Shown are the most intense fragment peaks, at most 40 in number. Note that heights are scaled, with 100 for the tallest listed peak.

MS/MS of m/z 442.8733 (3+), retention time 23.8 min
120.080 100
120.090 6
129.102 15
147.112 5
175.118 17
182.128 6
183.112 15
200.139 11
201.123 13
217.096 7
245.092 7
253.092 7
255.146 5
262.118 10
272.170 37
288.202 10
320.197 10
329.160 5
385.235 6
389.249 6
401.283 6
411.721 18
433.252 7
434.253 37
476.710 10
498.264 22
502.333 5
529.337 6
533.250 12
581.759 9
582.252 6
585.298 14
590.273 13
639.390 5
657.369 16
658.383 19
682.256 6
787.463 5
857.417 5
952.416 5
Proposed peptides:
  FNLDDHSPEPR: 0.99
PTMs: none
Elemental formula: C57H83N17O20
Calculated monoisotopic mass: 1325.6000 Da
Backbone bonds with an ion: 7 of 10
From protein: Integrin alpha pat-2 (pat-2, P34446)
Position in protein: 533-543
Precursor neutral mass: 1325.598 Da
Residues whose order the peaks leave open: D4-H6, P8-E9
Identified fragments:
120.080  F immonium
175.118  y1
245.092  b2-17
253.092  internal-DH
255.146  y2-17
262.118  b2
272.170  y2
476.710  y8^2
498.264  y4
533.250  y9^2
581.759  y10-17^2
585.298  y5
590.273  y10^2
952.416  y8

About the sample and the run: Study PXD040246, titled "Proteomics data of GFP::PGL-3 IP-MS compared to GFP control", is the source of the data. Source species: Caenorhabditis elegans. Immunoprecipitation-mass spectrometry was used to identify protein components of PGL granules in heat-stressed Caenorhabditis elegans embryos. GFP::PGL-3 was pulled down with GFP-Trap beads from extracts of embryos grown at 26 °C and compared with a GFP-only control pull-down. Sample details: material: embryos; treatment: heat stress (26 °C); extract: GFP-Trap immunoprecipitation. Protease for the digest: trypsin. Fragmentation was carried out by HCD, with Orbitrap Exploris 480 as the instrument.